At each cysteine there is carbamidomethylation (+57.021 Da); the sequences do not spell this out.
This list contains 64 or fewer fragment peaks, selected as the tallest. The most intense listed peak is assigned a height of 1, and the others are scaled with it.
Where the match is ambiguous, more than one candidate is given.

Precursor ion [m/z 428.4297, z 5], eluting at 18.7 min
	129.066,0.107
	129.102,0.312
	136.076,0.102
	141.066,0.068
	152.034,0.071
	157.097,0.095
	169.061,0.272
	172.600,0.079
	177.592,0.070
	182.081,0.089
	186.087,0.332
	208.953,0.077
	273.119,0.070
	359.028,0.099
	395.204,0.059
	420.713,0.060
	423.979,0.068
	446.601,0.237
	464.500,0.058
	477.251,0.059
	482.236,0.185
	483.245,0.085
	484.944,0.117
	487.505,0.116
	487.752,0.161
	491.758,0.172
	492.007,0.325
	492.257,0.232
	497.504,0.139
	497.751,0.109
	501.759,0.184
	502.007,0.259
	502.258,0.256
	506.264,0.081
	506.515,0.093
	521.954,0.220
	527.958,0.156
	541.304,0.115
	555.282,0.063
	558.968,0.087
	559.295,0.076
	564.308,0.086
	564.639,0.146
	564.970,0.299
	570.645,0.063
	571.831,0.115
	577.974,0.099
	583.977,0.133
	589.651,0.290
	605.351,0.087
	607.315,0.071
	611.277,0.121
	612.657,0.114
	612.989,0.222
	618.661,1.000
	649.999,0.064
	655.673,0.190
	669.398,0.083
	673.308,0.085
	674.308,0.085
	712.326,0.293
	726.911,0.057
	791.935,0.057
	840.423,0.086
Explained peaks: y1+ (182.081) | y3+ (395.204) | y4+ (482.236) | y5+ (611.277) | y6+ (712.326) | y7+ (840.423) | y7++ (420.713) | y8++ (477.251) | y9++ (541.304) | y10++ (605.351) | y11++ (669.398) | y11+++ (446.601) | y12++ (726.911) | y12+++ (484.944) | y13+++ (527.958) | y14+++ (570.645) | y15+++ (589.651) | y16+++ (618.661) | b2+ (157.097) | a2+ (129.102) | internal GQS (273.119) | imm(Y) (136.076)
Proposed peptides:
1) VGQSGQEDKKKIKTESGRY (prob. 99%)
Modified residues: none; Calculated monoisotopic mass: 2137.1127 Da; Protein match: ATP-dependent RNA helicase DDX54 (DDX54, Q8TDD1); Location: 740-758; Measured neutral mass: 2137.112 Da

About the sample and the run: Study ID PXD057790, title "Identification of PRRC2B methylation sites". The analysed material came from Homo sapiens. Sample details: strain: HEK 293T; extract: chymotrypsin digest. enzyme=chymotrypsin. Spectra were acquired by HCD fragmentation; the instrument was Q Exactive.